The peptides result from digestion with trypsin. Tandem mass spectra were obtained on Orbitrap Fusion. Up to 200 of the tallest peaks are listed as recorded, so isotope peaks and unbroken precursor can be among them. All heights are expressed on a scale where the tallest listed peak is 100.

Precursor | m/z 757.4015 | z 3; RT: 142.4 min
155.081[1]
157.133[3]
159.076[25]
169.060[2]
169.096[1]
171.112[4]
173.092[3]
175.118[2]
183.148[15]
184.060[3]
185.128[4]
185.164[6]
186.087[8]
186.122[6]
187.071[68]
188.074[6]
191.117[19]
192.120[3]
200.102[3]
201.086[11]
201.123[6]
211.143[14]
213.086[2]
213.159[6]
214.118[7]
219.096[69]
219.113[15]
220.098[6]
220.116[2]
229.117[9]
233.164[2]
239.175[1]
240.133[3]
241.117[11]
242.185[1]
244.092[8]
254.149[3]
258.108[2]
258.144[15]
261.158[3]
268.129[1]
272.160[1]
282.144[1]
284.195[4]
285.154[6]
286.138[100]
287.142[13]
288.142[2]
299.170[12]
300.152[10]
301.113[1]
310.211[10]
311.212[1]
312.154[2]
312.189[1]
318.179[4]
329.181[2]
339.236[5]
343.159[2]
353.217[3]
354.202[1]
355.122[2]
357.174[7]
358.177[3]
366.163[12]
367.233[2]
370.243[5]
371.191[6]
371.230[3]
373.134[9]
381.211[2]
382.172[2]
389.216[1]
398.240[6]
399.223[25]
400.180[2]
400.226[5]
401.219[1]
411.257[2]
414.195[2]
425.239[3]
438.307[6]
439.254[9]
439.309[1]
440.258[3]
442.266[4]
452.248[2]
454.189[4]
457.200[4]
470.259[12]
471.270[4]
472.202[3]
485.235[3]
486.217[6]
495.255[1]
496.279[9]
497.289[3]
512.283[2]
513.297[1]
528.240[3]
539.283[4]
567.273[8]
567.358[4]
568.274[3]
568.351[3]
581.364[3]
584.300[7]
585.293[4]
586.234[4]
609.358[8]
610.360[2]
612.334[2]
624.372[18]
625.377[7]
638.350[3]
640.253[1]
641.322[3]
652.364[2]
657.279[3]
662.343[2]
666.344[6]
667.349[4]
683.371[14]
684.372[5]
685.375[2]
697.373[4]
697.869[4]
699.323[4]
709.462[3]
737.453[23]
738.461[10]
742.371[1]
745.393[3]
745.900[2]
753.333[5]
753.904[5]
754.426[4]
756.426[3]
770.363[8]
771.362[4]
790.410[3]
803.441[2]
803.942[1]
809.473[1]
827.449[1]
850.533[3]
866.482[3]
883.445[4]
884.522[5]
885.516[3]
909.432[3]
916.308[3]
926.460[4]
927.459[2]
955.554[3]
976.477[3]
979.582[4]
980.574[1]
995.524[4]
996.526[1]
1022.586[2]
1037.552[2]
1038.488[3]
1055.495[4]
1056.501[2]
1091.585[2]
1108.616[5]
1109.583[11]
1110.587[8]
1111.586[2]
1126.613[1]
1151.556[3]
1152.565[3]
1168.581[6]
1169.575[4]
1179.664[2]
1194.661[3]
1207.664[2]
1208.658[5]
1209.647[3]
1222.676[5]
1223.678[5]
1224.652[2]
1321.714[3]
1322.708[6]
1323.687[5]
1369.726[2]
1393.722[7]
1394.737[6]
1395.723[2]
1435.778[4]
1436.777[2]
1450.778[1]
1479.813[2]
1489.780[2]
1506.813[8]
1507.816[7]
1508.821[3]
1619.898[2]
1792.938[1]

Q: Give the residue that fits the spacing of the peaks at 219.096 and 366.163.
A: Gap of 147.067 observed, consistent with residue mass 147.068 for phenylalanine (F).

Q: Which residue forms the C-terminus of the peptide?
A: It is glutamate (E).

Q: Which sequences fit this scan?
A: DAVLANVNEEIKPIVEGLFAE (near certain, 99%)

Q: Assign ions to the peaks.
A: int(LA-CO) (157.133) | a2 (159.076) | b2-H2O (169.060) | int(AV) (171.112) | int(PI-CO) (183.148) | int(LA) (185.128) | int(VL-CO) (185.164) | int(AN) (186.087) | int(NV-CO) (186.122) | b2 (187.071) | b2 isotope (188.074) | int(FA-CO) (191.117) | int(FA-CO) isotope (192.120) | y2-H2O (201.086) | int(VE-CO) (201.123) | int(PI) (211.143) | int(VL) (213.159) | int(NV) (214.118) | y2 (219.096) | int(FA) (219.113) | y2 isotope (220.098) | int(FA) isotope (220.116) | int(VE) (229.117) | int(LF-CO) (233.164) | int(IK) (242.185) | int(NE) (244.092) | a3 (258.144) | int(LF) (261.158) | b3-H2O (268.129) | int(EGL-H2O) (282.144) | int(AVL) (284.195) | int(ANV) (285.154) | b3 (286.138) | b3 isotope (287.142) | b3 2nd isotope (288.142) | int(LAN) (299.170) | int(EGL) (300.152) | int(PIV) (310.211) | int(PIV) isotope (311.212) | int(GLF) (318.179) | int(IKP) (339.236) | int(VNE) (343.159) | int(NEE-H2O) (355.122) | y3 (366.163) | a4 (371.230) | int(NEE) (373.134) | b4-H2O (381.211) | int(GLFA) (389.216) | int(VLAN) (398.240) | b4 (399.223) | b4 isotope (400.226) | int(KPIV) (438.307) | int(PIVE) (439.254) | int(KPIV) isotope (439.309) | int(PIVE) isotope (440.258) | a5 (442.266) | b5-H2O (452.248) | int(NVNE) (457.200) | b5 (470.259) | int(VNEE) (472.202) | int(NEEI) (486.217) | b6-NH3 (567.273) | b6-NH3 isotope (568.274) | b6 (584.300) | int(PIVEGL) (609.358) | int(PIVEGL) isotope (610.360) | b7-NH3 (666.344) | b7-NH3 isotope (667.349) | b7 (683.371) | b7 isotope (684.372) | b7 2nd isotope (685.375) | b13++ (697.373) | b13++ isotope (697.869) | b14-NH3++ (745.393) | b14-NH3++ isotope (745.900) | b14++ (753.904) | b15++ (803.441) | b15++ isotope (803.942) | b9-NH3 (909.432) | b9 (926.460) | b9 isotope (927.459) | b10 (1055.495) | b10 isotope (1056.501) | b11-NH3 (1151.556) | b11-NH3 isotope (1152.565) | b11 (1168.581) | b11 isotope (1169.575) | b13 (1393.722) | b13 isotope (1394.737) | b14-NH3 (1489.780) | b14 (1506.813) | b14 isotope (1507.816) | b14 2nd isotope (1508.821)

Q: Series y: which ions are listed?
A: y2 and y3.

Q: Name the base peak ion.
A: m/z: 286.138 | Ion: b3 | Description: the first 3 residues (DAV), charge 1+